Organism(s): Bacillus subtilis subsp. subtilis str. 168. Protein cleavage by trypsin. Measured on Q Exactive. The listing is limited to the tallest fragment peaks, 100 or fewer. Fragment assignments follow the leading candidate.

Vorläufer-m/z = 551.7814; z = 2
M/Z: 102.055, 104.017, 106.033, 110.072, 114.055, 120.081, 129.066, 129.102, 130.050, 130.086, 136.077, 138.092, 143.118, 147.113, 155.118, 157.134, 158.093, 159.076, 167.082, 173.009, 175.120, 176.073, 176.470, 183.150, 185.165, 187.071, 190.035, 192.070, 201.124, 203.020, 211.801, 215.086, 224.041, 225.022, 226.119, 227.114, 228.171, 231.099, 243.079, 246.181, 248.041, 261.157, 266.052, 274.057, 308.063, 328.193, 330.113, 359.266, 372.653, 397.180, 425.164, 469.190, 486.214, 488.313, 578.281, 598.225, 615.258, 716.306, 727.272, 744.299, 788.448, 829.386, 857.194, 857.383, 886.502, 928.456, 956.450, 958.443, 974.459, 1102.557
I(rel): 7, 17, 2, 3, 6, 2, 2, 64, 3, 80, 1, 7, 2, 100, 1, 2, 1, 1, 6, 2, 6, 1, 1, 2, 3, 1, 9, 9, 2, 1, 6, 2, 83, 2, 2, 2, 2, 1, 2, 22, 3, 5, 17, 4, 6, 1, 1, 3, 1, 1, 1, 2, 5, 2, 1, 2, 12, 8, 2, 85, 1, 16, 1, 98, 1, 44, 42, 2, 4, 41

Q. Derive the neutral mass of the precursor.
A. 1101.548 Da. Working: subtract the proton mass 1.00728 from the m/z, then multiply by 2.

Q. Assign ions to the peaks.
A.
y1 +K 147.113
y2 +V 246.181
y3 +L 359.266
y4 +E 488.313
b2 +(pyro)-QM 243.079
b3 +S 330.113
b4 +R 486.214
b5 +E 615.258
b6 +E 744.299
b6^2 372.653
b7 +L 857.383
b8 +V 956.450
y1-H2O 129.102
y1-NH3 130.086
y2-H2O 228.171
b4-NH3 469.190
b5-NH3 598.225
b6-NH3 727.272
a2 215.086
a6 716.306
a7 829.386
a8 928.456
parent 1102.557
imm(E) 102.055

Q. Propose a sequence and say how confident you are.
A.
1) (pyro)-QMSREELVK	99%